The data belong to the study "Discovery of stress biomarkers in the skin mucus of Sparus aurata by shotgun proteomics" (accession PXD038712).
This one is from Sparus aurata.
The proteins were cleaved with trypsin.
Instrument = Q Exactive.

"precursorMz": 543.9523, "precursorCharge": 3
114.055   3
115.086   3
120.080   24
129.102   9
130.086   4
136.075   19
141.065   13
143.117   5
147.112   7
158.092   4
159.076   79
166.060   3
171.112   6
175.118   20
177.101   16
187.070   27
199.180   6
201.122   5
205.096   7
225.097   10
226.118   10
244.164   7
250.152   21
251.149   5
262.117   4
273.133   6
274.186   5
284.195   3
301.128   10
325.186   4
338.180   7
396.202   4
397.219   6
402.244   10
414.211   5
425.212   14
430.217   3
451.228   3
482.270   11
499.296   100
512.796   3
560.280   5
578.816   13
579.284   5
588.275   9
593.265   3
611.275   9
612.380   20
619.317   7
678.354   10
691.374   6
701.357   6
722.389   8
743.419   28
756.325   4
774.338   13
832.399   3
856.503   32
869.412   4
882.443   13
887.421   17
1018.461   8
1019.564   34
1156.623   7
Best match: DASSIHYLMLPQVR
Match confidence: firm
Modified residues: none | Mass error: +0.4 ppm | Matched intensity: 72%
Marked peaks:
m/z 136.08: Imm-Y
m/z 158.09: y_1-NH3
m/z 159.08: a_2
m/z 175.12: y_1
m/z 187.07: b_2
m/z 201.12: internal SI
m/z 226.12: internal PQ
m/z 250.15: y_4++
m/z 251.15: internal IH
m/z 273.13: internal HY-CO
m/z 274.19: y_2
m/z 301.13: internal HY
m/z 325.19: internal PQV
m/z 338.18: internal SIH
m/z 402.24: y_3
m/z 414.21: internal IHY
m/z 425.21: internal SSIH
m/z 482.27: y_4-NH3
m/z 499.30: y_4
m/z 578.82: y_9++
m/z 593.27: b_6-H2O
m/z 611.28: b_6
m/z 612.38: y_5
m/z 722.39: y_12++
m/z 743.42: y_6
m/z 756.33: b_7-H2O
m/z 774.34: b_7
m/z 856.50: y_7
m/z 869.41: b_8-H2O
m/z 887.42: b_8
m/z 1018.46: b_9
m/z 1019.56: y_8
m/z 1156.62: y_9